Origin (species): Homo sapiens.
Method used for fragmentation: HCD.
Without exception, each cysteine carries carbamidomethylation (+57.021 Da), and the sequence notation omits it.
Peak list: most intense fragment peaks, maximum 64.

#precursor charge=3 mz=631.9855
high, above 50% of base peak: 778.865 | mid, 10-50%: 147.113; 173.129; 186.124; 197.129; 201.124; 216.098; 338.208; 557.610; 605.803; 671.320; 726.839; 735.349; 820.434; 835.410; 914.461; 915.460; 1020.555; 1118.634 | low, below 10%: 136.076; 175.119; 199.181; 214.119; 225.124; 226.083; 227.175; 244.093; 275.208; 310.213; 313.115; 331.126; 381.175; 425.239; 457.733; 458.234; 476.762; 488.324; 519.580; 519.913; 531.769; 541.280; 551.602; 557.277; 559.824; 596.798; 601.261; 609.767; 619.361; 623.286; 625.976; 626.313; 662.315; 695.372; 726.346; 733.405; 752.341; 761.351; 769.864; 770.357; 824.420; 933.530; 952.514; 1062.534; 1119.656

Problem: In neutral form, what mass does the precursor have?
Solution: Neutral mass: 1892.935 Da; formula: (m/z − 1.00728) × 3.

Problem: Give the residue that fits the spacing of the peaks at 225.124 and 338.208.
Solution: Spacing 113.084 -> leucine or isoleucine (L/I), residue mass 113.084.

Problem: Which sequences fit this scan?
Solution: [Gln->pyro-Glu]-QLLSQMEEKEEQYKK
P(correct): 99%

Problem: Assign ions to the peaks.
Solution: 136.076 -> immonium Y; 147.113 -> y1; 173.129 -> int(LS-CO); 197.129 -> a2; 199.181 -> int(LL-CO); 201.124 -> int(LS); 216.098 -> int(SQ); 225.124 -> b2; 227.175 -> int(LL); 275.208 -> y2; 310.213 -> a3; 338.208 -> b3; 425.239 -> b4; 476.762 -> y7(2+); 519.580 -> y12(3+); 519.913 -> y12(3+) isotope; 541.280 -> y8(2+); 557.277 -> y13(3+); 557.610 -> y13(3+) isotope; 596.798 -> y9-H2O(2+); 605.803 -> y9(2+); 625.976 -> p-H2O(3+); 626.313 -> p-NH3(3+); 662.315 -> y10-H2O(2+); 671.320 -> y10(2+); 695.372 -> y5; 726.346 -> y11-H2O(2+); 726.839 -> y11-NH3(2+); 735.349 -> y11(2+); 769.864 -> y12-H2O(2+); 770.357 -> y12-NH3(2+); 778.865 -> y12(2+); 824.420 -> y6; 835.410 -> y13(2+); 952.514 -> y7